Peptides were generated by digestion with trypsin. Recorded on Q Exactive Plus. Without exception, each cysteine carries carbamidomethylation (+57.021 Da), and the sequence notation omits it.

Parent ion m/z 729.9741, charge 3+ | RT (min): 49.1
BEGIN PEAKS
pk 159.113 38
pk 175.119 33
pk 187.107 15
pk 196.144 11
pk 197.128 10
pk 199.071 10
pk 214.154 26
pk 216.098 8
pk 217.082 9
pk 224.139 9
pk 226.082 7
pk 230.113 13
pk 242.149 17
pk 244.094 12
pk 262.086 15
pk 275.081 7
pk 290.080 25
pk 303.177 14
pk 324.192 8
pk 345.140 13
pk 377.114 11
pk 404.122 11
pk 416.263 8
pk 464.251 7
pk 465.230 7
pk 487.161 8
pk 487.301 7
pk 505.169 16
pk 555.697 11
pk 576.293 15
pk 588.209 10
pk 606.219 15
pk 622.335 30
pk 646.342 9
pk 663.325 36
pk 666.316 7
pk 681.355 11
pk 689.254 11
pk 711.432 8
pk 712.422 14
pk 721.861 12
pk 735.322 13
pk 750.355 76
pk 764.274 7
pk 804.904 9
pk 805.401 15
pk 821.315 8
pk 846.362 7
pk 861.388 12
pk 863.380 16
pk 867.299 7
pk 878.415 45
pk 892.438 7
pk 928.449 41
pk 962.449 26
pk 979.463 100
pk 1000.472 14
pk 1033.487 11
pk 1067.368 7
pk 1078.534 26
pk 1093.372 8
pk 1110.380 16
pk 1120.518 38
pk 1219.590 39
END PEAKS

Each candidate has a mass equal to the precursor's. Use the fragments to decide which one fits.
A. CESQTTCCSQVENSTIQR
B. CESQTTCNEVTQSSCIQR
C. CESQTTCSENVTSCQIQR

CESQTTCNEVTQSSCIQR, choice B. A count of matched b and y ions gives 8 for A, 15 for B and 9 for C.

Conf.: high, 99%
Peak annotations: 175.119: y1, 199.071: int. ES-H2O, 214.154: int. IQ-CO, 216.098: int. SQ, 217.082: int. ES, 226.082: int. NE-H2O, 230.113: int. QT, 242.149: int. IQ, 244.094: int. NE, 262.086: a2, 275.081: int. CN, 290.080: b2, 303.177: y2, 345.140: int. ESQ, 377.114: b3, 404.122: int. CNE, 416.263: y3, 487.161: b4-H2O, 505.169: b4, 576.293: y4, 588.209: b5-H2O, 606.219: b5, 663.325: y5, 689.254: b6-H2O, 750.355: y6, 861.388: y7-NH3, 867.299: b7, 878.415: y7, 979.463: y8, 1078.534: y9, 1110.380: b9